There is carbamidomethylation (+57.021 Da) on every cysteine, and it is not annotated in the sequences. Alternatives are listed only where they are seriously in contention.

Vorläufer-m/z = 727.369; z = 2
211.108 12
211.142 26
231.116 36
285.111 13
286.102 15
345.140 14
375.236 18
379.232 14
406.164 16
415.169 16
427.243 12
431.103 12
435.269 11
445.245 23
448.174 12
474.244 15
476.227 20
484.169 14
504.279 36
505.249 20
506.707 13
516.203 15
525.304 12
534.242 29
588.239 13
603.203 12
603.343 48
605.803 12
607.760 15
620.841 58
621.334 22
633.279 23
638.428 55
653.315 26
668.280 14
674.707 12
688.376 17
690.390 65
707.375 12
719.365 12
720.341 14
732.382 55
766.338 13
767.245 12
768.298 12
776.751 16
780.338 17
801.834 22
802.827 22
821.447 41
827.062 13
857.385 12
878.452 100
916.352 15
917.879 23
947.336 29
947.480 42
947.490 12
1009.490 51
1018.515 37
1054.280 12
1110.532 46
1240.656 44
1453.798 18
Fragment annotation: 435.269 -> y3 +IFR, 690.390 -> y6 +PSA, 878.452 -> y8 +GM, 1009.490 -> y9 +M, 505.249 -> y9++, 1110.532 -> y10 +T, 231.116 -> b2 +MV, 445.245 -> b4 +LT
Ranked matches:
  MVLTMGMPSAIFR, 99%
Modified residues: none | Theoretical neutral mass: 1452.7291 Da | Intensity explained: 23% | Cleavages seen: 6 of 12 | Source protein: NAD(P)H-quinone reductase (CCNA_00279, A0A0H3C375) | Protein's organism: Caulobacter vibrioides | Residues the ladder does not order: M1-V2, G6-M7, P8-A10, I11-R13

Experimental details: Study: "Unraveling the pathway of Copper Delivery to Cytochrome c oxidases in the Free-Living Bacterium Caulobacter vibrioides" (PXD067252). Sample source (organism): Caulobacter vibrioides NA1000. Sample conditions: strain: NA1000; material: whole cells. Protease for the digest: trypsin. Spectra were acquired on timsTOF Pro.